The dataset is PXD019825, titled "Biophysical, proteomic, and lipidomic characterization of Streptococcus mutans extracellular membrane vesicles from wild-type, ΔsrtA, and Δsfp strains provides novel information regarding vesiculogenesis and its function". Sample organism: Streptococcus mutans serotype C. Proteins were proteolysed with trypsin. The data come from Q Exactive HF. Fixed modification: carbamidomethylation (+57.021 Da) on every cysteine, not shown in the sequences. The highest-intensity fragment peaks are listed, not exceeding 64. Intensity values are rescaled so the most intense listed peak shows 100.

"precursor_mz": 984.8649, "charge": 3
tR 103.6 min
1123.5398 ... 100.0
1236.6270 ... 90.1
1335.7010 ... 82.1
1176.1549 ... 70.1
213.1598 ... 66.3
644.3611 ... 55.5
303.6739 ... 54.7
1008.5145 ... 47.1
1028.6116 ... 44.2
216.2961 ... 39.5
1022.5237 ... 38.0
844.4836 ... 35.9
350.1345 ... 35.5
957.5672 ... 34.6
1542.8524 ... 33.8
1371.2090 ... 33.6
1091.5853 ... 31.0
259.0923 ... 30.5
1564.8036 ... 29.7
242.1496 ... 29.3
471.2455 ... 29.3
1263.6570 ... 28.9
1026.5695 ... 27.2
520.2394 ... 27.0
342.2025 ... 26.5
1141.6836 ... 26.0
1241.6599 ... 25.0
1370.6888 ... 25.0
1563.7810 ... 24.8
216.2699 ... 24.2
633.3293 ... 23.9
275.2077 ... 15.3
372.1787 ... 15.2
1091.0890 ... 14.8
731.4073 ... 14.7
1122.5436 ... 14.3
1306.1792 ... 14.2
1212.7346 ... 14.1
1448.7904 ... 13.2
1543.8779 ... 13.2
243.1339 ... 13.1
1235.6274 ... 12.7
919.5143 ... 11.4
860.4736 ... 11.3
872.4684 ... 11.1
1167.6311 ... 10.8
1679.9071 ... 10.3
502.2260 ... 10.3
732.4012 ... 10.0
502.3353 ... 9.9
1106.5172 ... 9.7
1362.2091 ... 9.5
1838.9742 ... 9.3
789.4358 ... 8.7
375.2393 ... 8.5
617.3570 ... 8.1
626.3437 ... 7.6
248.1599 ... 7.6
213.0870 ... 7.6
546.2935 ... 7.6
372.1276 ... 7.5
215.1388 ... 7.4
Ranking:
#1 VLEEMGLETIGTHGTTAALALLNDQVKK (prob. 99%)
Backbone bonds with an ion: 16 of 27 | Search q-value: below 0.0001 | Protein: UPF0210 protein SMU_73 (SMU_73, Q8DWH7) | Location: 284-311 | Taxon: Streptococcus mutans | Measured neutral mass: 2951.573 Da | Stretches of unproven order: V1-L2, G6-L7, T9-I10, G11-A17, Q25-V26
Peak labels: 275.2077 -> y2, 502.3353 -> y4, 617.3570 -> y5, 731.4073 -> y6, 844.4836 -> y7, 957.5672 -> y8, 1028.6116 -> y9, 1141.6836 -> y10, 1212.7346 -> y11, 919.5143 -> y18²⁺, 1026.5695 -> y20²⁺, 1091.0890 -> y21²⁺, 1176.1549 -> y23²⁺, 1241.6599 -> y24²⁺, 1306.1792 -> y25²⁺, 1370.6888 -> y26²⁺, 213.1598 -> b2, 342.2025 -> b3, 471.2455 -> b4, 1167.6311 -> y23-NH3²⁺, 1362.2091 -> y26-NH3²⁺, 372.1787 -> int(LEE), 1091.5853 -> y21²⁺ isotope